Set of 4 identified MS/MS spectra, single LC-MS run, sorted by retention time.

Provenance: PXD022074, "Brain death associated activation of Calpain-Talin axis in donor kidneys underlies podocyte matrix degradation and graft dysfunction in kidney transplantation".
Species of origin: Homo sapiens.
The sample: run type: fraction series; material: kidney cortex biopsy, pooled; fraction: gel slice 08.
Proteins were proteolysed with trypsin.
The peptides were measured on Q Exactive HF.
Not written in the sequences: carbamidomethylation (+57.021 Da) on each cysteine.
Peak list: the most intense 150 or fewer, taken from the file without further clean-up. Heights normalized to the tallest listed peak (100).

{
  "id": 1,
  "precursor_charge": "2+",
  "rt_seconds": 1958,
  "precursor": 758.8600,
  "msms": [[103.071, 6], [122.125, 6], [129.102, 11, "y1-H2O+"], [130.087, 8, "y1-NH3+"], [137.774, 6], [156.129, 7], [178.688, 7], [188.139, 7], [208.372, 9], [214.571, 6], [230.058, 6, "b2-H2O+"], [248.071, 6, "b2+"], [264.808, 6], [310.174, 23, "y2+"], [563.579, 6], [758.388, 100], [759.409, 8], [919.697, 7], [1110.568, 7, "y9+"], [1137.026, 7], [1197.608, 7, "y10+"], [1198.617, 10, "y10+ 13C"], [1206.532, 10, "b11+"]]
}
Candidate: CSASTTDLRVDYK isolated at M+1
Match confidence: high, 90%
Explained intensity: 32%; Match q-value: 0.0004; From protein: F-BAR domain only protein 2 (FCHO2, Q0JRZ9); Species: Homo sapiens; Residues the ladder does not order: C1-S2, T5-D11, Y12-K13

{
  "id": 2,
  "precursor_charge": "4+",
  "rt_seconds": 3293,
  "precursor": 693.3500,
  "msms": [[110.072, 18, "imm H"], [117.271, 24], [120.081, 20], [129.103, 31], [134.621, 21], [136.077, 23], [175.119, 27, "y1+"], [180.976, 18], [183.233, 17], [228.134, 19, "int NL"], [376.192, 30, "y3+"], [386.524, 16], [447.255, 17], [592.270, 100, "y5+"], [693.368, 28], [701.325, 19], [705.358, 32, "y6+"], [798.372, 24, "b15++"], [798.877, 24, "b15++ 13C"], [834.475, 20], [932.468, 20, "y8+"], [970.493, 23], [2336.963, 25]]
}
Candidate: VAMKHPSAVTACNLDLENLITDSNR isolated at M+1
Match confidence: high, 85%
Runners-up: something else - very low, 15%
Explained intensity: 49%; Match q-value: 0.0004; From protein: Coatomer subunit gamma-2 (COPG2, Q9UBF2); Species: Homo sapiens; Residues the ladder does not order: V1-D15, L16-E17, N18-L19, T21-D22, S23-N24

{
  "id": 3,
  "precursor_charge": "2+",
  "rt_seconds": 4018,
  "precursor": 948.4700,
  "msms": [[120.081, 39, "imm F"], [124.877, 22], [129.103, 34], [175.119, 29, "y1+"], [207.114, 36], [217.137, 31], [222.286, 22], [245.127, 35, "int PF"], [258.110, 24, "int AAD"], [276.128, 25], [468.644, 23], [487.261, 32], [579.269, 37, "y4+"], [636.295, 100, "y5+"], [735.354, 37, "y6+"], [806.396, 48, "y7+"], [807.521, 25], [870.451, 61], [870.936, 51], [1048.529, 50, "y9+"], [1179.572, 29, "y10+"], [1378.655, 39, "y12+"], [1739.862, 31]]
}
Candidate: LAADFAQMELAVGPFCR
Match confidence: very high, 99%
Precursor error: +9.7 ppm; Explained intensity: 54%; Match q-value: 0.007; From protein: Conserved oligomeric Golgi complex subunit 5 (COG5, Q9UP83); Species: Homo sapiens; Residues the ladder does not order: L1-F5, A6-Q7, E9-L10, P14-C16

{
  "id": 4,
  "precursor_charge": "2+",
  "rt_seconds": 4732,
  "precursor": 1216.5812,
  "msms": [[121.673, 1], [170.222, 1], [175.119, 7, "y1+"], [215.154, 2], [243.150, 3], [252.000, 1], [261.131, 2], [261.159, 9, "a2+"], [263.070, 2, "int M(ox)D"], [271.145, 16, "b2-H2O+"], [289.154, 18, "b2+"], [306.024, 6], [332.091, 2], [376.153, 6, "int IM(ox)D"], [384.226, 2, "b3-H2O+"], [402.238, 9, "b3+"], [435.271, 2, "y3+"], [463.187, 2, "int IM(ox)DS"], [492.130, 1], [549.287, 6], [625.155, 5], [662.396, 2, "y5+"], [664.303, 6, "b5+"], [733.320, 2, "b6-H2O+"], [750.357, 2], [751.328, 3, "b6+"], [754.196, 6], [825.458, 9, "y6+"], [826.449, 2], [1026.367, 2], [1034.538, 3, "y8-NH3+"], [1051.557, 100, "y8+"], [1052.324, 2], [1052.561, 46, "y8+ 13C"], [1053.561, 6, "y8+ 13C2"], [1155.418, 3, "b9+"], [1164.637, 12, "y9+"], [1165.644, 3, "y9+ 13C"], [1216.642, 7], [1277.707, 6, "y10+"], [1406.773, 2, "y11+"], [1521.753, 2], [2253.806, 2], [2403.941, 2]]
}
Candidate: (ac)-VFIM(ox)DSCDELIPEYLNFIR
Match confidence: high, 85%
Runners-up: something else - very low, 15%
Precursor error: +1.6 ppm; Explained intensity: 83%; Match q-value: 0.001; From protein: Heat shock protein HSP 90-beta (HSP90AB1, P08238); Species: Homo sapiens; Residues the ladder does not order: V1-F2, M4-D5, C7-D8, P12-E13, L15-N16, F17-I18